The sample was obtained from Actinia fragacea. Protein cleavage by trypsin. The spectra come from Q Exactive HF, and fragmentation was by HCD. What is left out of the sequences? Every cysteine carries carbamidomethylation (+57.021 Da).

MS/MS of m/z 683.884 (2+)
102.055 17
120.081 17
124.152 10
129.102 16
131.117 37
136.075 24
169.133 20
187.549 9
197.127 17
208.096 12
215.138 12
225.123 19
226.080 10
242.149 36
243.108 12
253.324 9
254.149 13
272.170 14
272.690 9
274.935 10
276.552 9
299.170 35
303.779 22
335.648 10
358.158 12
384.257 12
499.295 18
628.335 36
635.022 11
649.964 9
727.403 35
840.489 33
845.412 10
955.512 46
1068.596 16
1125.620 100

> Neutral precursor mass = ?
1365.753 Da, i.e. (m/z − 1.00728) × 2.

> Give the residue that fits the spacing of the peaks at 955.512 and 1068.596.
The match is leucine or isoleucine (L/I): gap 113.084, residue mass 113.084.

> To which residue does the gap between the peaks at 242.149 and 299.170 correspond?
The match is glycine (G): gap 57.021, residue mass 57.021.

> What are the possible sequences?
LQGLDLVEINPR (prob. 99%)

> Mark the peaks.
y10 (1125.620), y8 (955.512), y5 (628.335), b2 (242.149), y6 (727.403), b3 (299.170), y7 (840.489), b2-NH3 (225.123), y4 (499.295), imm E (102.055), y9 (1068.596), y2 (272.170)

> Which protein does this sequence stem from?
Arginase (LOC116306360, A0A6P8IYM1, Actinia tenebrosa), residues 291 to 302.

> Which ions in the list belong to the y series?
y2, y4, y5, y6, y7, y8, y9 and y10.